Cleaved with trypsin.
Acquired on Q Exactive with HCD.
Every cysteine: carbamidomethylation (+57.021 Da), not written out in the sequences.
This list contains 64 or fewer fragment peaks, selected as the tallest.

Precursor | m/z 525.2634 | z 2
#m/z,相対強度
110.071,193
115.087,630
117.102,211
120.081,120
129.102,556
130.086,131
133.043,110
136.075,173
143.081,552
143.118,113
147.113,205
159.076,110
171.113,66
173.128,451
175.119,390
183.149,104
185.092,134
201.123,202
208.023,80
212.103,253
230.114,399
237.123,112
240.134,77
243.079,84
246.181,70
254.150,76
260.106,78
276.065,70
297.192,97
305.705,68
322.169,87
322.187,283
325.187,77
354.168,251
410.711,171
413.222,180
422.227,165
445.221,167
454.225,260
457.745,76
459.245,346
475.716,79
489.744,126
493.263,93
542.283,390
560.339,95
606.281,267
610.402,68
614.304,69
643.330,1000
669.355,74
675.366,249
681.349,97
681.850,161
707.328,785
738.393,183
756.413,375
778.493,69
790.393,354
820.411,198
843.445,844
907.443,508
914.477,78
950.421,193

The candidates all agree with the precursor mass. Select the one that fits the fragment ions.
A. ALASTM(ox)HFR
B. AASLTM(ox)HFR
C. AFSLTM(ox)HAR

B
Number of matched b and y ions: 7 for A, 13 for B and 2 for C.

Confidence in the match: 99%
Interpreted peaks: 110.071 is immonium H, 115.087 is a2, 120.081 is immonium F, 143.081 is b2, 159.076 is int AS, 173.128 is int SL-CO, 175.119 is y1, 201.123 is int SL, 212.103 is b3-H2O, 230.114 is b3, 322.169 is y5-CH4SO++, 322.187 is y2, 325.187 is b4-H2O, 354.168 is y5++, 410.711 is y6++, 422.227 is y7-CH4SO++, 445.221 is y7-H2O++, 454.225 is y7++, 457.745 is y8-CH4SO++, 459.245 is y3, 489.744 is y8++, 493.263 is precursor-CH4SO++, 542.283 is y4-CH4SO, 606.281 is y4, 643.330 is y5-CH4SO, 707.328 is y5, 756.413 is y6-CH4SO, 820.411 is y6, 843.445 is y7-CH4SO, 907.443 is y7, 914.477 is y8-CH4SO